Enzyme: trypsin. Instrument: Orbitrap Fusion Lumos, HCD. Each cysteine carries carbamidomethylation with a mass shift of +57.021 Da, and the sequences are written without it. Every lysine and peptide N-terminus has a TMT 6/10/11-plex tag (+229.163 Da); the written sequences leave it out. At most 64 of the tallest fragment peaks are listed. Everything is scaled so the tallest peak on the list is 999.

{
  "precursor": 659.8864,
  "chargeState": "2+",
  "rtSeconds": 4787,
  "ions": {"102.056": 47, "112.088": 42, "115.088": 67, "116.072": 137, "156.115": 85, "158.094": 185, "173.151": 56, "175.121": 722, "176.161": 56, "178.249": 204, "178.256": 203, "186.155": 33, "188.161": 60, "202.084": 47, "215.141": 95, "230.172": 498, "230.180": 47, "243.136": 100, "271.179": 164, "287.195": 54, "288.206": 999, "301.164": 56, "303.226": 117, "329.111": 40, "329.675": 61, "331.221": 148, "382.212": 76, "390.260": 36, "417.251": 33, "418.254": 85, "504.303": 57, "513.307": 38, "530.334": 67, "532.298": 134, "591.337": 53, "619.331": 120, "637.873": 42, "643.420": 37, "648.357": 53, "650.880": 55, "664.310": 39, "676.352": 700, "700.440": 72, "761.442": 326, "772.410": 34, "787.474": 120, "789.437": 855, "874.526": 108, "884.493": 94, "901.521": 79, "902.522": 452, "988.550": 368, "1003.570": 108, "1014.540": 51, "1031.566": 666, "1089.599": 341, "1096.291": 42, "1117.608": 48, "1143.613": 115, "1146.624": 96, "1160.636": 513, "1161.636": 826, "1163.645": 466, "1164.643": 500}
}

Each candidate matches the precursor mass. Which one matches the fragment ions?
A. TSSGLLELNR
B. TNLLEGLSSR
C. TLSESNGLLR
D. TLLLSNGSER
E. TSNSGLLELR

It is E, TSNSGLLELR.

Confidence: 0.99
Explained peaks: 102.056 -> imm(E), 112.088 -> imm(R-NH3), 158.094 -> y1-NH3, 175.121 -> y1, 202.084 -> int SN, 215.141 -> int LE-CO, 230.172 -> tag ion, 243.136 -> int LE, 271.179 -> y2-NH3, 288.206 -> y2, 303.226 -> a1, 331.221 -> b1, 390.260 -> a2, 417.251 -> y3, 418.254 -> b2, 504.303 -> a3, 513.307 -> y4-NH3, 530.334 -> y4, 532.298 -> b3, 591.337 -> a4, 619.331 -> b4, 643.420 -> y5, 648.357 -> a5, 650.880 -> precursor-H2O²⁺, 676.352 -> b5, 700.440 -> y6, 761.442 -> a6, 772.410 -> b6-NH3, 787.474 -> y7, 789.437 -> b6, 874.526 -> a7, 884.493 -> y8-NH3, 901.521 -> y8, 902.522 -> b7, 988.550 -> y9, 1003.570 -> a8, 1014.540 -> b8-NH3, 1031.566 -> b8